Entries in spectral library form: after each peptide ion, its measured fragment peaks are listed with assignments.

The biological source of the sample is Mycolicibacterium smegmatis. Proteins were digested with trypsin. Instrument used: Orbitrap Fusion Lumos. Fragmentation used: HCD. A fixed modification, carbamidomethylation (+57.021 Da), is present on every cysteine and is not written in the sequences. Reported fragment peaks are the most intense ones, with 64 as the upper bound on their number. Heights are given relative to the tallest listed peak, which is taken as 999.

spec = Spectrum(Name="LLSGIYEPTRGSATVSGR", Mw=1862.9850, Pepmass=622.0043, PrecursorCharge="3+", mz_array=[819.413, 690.845, 199.180, 775.897, 544.792, 227.174, 875.955, 747.386, 272.171, 498.265, 609.815, 609.313, 1074.552, 185.164, 371.228, 1071.547, 258.144, 175.118, 540.941, 581.267, 536.278, 796.428, 353.217, 213.159, 491.256, 1149.579, 343.233, 456.315, 420.218, 1003.514, 418.242, 902.377, 403.198], intensity_array=[999, 323, 244, 152, 138, 105, 89, 64, 60, 49, 48, 38, 31, 29, 26, 25, 25, 24, 21, 19, 17, 16, 15, 14, 14, 13, 13, 12, 11, 11, 11, 10, 10], assignment=["y16^2", "y13^2", "a2", "y15^2", "y11^2", "b2", "y17^2", "y14^2", "", "", "y12^2 isotope", "y12^2", "", "", "b4", "y11-17", "internal LSG", "y1", "", "", "y11-17^2", "", "b4-18", "", "", "", "a4", "", "", "", "y4", "", ""])
Match probability: 99%

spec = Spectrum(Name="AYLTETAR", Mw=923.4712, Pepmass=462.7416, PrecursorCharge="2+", mz_array=[207.112, 690.375, 577.291, 136.075, 235.107, 129.102, 476.244, 347.203, 110.071, 175.118, 672.365, 359.027, 253.092, 336.686, 147.112, 249.159, 104.052, 587.276, 350.109, 215.138, 418.217, 310.175, 607.219, 330.177, 429.087, 458.232, 533.265, 559.279, 853.436, 646.349, 597.236, 852.841, 855.573, 713.115], intensity_array=[999, 811, 774, 752, 437, 220, 211, 149, 119, 112, 99, 90, 90, 68, 67, 64, 61, 57, 55, 51, 45, 39, 33, 32, 29, 28, 27, 25, 22, 21, 18, 15, 15, 14], assignment=["a2", "y6", "y5", "immonium Y", "b2", "", "y4", "y3", "", "y1", "y6-18", "", "", "y6-18^2", "", "", "", "", "", "internal LT", "y7-18^2", "", "", "b3-18", "", "y4-18", "", "y5-18", "y7", "", "", "", "", ""])
Match probability: 99%